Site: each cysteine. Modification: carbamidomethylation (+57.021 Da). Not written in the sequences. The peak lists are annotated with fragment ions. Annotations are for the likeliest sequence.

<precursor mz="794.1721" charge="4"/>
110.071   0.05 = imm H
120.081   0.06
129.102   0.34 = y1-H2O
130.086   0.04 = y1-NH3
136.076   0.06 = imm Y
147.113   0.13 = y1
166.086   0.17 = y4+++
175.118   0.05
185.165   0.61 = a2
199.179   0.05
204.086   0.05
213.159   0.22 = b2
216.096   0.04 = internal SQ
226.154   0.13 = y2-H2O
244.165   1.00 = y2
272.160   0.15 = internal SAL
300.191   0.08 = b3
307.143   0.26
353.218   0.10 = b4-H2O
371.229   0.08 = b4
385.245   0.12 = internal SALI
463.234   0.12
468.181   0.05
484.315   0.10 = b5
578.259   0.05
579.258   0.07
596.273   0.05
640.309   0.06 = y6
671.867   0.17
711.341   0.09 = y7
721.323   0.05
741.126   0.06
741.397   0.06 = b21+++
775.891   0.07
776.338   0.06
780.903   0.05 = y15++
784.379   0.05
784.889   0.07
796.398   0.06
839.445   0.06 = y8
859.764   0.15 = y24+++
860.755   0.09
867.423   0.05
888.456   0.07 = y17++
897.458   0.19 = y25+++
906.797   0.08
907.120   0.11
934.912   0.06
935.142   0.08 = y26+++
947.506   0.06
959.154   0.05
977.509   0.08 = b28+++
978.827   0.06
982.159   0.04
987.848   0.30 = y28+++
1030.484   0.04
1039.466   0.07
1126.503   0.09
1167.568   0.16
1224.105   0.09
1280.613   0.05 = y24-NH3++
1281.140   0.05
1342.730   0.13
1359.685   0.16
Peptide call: LVSALIGEEKETKSQSLSYASLKAGSHDPK
Estimated confidence: probable, 90%
Formula: C138H229N37O48
Mass error: -0.7 ppm
Backbone bonds with an ion: 14 of 29
Protein match: A-kinase anchor protein 4 (AKAP4, Q5JQC9)
Residues: 430-459
Taxon: Homo sapiens
Precursor neutral mass: 3172.659 Da

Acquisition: The sample analysed here came from Homo sapiens. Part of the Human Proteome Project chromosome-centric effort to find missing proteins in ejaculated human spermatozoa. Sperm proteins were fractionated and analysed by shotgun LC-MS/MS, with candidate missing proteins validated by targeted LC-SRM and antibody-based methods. Sample details: material: ejaculated spermatozoa. Enzyme: trypsin. Precursors were fragmented using HCD.